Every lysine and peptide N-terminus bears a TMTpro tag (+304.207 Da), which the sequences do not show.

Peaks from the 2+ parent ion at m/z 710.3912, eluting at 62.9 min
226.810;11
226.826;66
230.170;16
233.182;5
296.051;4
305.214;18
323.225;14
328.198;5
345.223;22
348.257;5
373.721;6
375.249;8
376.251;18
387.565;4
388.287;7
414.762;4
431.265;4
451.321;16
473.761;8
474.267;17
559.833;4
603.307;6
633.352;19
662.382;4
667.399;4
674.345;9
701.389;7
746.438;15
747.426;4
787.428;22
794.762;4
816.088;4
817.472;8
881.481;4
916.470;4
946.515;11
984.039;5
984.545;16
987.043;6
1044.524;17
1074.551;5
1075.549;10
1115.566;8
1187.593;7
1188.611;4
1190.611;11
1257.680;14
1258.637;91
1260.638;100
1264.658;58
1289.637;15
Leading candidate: AQELAEELGR
Reliability: confident, 99%
Competing matches: none in contention
Monoisotopic mass: 1418.7690 Da; Matched intensity: 28%; Backbone bonds with an ion: 7 of 9; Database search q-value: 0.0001; Source protein: Uncharacterized protein (Bd0217, Q6MR80); Measured neutral mass: 1418.768 Da
Peak identities: 305.214: tag ion; 328.198: y3-NH3; 345.223: y3; 348.257: a1; 376.251: b1; 474.267: y4; 603.307: y5; 633.352: b3; 674.345: y6; 701.389: precursor-H2O²⁺; 746.438: b4; 787.428: y7; 817.472: b5; 916.470: y8; 946.515: b6; 1044.524: y9; 1075.549: b7

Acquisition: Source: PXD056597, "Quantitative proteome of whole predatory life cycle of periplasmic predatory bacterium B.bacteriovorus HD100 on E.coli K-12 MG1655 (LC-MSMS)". Sample source (organism): Bdellovibrio bacteriovorus HD100. Proteins were digested with trypsin. MS used: Orbitrap Fusion Lumos.